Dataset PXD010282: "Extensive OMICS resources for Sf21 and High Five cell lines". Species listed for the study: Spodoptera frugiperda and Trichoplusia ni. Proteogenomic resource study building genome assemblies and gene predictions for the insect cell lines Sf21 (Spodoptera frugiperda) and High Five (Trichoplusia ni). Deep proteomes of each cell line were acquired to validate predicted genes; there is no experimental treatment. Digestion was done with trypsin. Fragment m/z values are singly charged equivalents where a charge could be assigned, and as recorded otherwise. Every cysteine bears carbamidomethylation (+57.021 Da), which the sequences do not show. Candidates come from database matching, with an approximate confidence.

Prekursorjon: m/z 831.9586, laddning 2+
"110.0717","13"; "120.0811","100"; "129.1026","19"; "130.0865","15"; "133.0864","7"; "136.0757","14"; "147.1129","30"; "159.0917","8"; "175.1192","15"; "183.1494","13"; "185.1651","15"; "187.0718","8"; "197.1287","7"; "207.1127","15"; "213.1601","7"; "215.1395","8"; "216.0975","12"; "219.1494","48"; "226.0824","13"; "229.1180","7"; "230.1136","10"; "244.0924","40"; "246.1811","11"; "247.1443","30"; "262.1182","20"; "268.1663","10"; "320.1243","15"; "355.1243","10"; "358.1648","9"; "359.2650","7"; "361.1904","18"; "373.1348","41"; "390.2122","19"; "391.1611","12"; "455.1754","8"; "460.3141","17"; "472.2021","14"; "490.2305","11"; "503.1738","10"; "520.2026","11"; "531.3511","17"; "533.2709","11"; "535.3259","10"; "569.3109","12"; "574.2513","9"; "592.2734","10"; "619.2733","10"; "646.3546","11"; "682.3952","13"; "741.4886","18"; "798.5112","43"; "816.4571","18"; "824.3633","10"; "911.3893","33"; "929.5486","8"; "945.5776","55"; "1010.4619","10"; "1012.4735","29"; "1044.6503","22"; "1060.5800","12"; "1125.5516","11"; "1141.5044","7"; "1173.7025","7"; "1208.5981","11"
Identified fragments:
147.11 y1 +K
246.18 y2 +V
359.27 y3 +I
460.31 y4 +T
531.35 y5 +A
741.49 y7 +PI
798.51 y8 +G
945.58 y9 +F
1044.65 y10 +V
247.14 b2 +VF
361.19 b3 +N
490.23 b4 +E
619.27 b5 +E
129.10 y1-H2O
130.09 y1-NH3
219.15 a2
185.17 internal-IV-CO
197.13 internal-TI-H2O
213.16 internal-IV
215.14 internal-TI
216.10 internal-NE-CO
226.08 internal-NE-H2O
229.12 internal-EV
244.09 internal-NE
262.12 internal-FN
268.17 internal-GPI
355.12 internal-NEE-H2O
373.13 internal-NEE
391.16 internal-FNE
472.20 internal-NEEV
520.20 internal-FNEE
120.08 imm. F
Possible peptides:
1. VFNEEVFGPIATIVK - very strong, 99%
PTMs: none
Molecular formula: C79H123N17O22
Explained intensity: 64%
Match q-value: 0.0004
Order taken from the database: V1-F2, P9-I10